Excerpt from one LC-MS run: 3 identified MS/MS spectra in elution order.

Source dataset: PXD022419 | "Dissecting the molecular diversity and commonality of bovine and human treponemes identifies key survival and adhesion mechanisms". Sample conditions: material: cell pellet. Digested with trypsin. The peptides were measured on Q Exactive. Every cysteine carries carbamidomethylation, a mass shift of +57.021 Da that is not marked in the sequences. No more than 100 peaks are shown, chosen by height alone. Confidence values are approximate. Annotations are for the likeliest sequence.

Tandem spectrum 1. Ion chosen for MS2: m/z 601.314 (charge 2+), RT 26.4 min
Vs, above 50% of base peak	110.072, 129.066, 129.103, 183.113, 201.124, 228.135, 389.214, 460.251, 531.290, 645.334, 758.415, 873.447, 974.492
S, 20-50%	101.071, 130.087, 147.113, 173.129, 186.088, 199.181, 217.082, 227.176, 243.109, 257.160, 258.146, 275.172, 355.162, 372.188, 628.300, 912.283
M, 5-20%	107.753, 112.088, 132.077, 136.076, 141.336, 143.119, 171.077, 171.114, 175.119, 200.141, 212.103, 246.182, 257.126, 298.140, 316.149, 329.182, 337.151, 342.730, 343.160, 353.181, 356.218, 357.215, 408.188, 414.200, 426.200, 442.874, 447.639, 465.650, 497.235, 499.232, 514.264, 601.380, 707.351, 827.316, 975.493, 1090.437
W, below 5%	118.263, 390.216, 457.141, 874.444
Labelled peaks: 101.071 is a2, 129.066 is b2, 129.103 is y1-H2O, 130.087 is y1-NH3, 143.119 is int(AV-CO), 147.113 is y1, 171.114 is int(AV), 173.129 is int(VT-CO), 183.113 is int(VT-H2O), 186.088 is int(NA), 200.141 is a3, 201.124 is int(VT), 217.082 is int(TD), 228.135 is b3, 243.109 is int(NQ), 257.126 is int(NAA), 257.160 is y2-H2O, 258.146 is y2-NH3, 275.172 is y2, 298.140 is int(VTD-H2O), 316.149 is int(VTD), 329.182 is b4, 343.160 is int(DLN), 372.188 is y3-NH3, 389.214 is y3, 390.216 is y3 iso1, 414.200 is int(DLNA), 426.200 is b5-H2O, 460.251 is y4, 514.264 is y5-NH3, 531.290 is y5, 645.334 is y6, 758.415 is y7, 873.447 is y8, 874.444 is y8 iso1, 974.492 is y9, 975.493 is y9 iso1
Hits:
1. GAVTDLNAANQK, 99%
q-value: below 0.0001

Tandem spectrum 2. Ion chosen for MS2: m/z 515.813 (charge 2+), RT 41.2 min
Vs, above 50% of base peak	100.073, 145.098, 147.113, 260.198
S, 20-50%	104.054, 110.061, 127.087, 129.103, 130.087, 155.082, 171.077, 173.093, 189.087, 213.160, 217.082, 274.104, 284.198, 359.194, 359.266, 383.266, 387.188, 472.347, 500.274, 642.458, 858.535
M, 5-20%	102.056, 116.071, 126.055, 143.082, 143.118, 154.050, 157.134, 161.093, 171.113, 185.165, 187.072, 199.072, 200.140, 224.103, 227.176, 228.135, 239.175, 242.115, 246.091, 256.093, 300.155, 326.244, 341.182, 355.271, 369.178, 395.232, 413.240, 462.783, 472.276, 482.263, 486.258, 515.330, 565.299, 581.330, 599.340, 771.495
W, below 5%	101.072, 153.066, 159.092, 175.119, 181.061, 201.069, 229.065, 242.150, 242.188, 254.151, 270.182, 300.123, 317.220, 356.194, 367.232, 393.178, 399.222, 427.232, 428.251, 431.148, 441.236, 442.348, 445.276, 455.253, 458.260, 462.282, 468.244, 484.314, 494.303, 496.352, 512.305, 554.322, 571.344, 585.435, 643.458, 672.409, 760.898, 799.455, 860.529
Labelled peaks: 102.056 is immonium E, 129.103 is y1-H2O, 130.087 is y1-NH3, 145.098 is a2, 147.113 is y1, 155.082 is b2-H2O, 173.093 is b2, 242.115 is b3-H2O, 242.188 is y2-H2O, 256.093 is int(SEG-H2O), 260.198 is y2, 274.104 is int(SEG), 284.198 is int(GII), 300.155 is int(EGI), 326.244 is int(IIV), 359.266 is y3, 383.266 is int(GIIV), 387.188 is int(SEGI), 413.240 is int(EGII), 472.347 is y4, 585.435 is y5, 642.458 is y6, 643.458 is y6 iso1, 771.495 is y7, 858.535 is y8
Hits:
1. ATSEGIIVIK, 99%
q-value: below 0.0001

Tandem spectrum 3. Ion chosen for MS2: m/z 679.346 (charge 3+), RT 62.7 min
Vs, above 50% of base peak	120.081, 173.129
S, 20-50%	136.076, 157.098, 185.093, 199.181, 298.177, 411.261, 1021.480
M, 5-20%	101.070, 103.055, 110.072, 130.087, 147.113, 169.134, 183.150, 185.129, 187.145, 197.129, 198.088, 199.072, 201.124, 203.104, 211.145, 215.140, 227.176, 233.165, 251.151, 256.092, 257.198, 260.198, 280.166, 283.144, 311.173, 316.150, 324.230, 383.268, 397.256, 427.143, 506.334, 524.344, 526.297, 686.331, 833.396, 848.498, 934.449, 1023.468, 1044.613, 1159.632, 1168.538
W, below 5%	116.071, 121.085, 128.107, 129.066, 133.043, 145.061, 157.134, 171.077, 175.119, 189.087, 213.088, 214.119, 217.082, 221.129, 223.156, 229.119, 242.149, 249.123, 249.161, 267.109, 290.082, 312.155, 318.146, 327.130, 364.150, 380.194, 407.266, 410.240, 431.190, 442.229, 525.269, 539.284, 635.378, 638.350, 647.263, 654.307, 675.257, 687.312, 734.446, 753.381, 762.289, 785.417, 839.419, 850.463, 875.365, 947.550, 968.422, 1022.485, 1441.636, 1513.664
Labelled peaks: 101.070 is int(AG-CO), 110.072 is immonium H, 120.081 is immonium F, 121.085 is immonium F iso1, 129.066 is int(AG), 130.087 is y1-NH3, 133.043 is immonium C(cam), 145.061 is int(GS), 147.113 is y1, 157.098 is a2, 157.134 is int(IA-CO), 171.077 is int(ST-H2O), 183.150 is int(PI-CO), 185.093 is b2, 185.129 is int(IA), 189.087 is int(ST), 199.072 is int(SE-H2O), 199.181 is int(IL-CO), 211.145 is int(PI), 217.082 is int(SE), 221.129 is int(TF-CO), 223.156 is int(HL-CO), 227.176 is int(IL), 242.149 is int(IAG), 249.123 is int(TF), 251.151 is int(HL), 260.198 is y2, 267.109 is int(EH), 280.166 is b3-H2O, 290.082 is int(CE), 298.177 is b3, 324.230 is int(PIL), 364.150 is int(SEF), 380.194 is int(EHL), 383.268 is a4, 397.256 is y3, 411.261 is b4, 427.143 is int(CEH), 506.334 is b5-H2O, 524.344 is b5, 526.297 is y4, 686.331 is y5, 833.396 is y6, 850.463 is b9-H2O, 934.449 is y7, 1021.480 is y8, 1022.485 is y8 iso1, 1168.538 is y9, 1441.636 is y12
Hits:
1. SPILIAGSEFSTFCEHLK, 99%
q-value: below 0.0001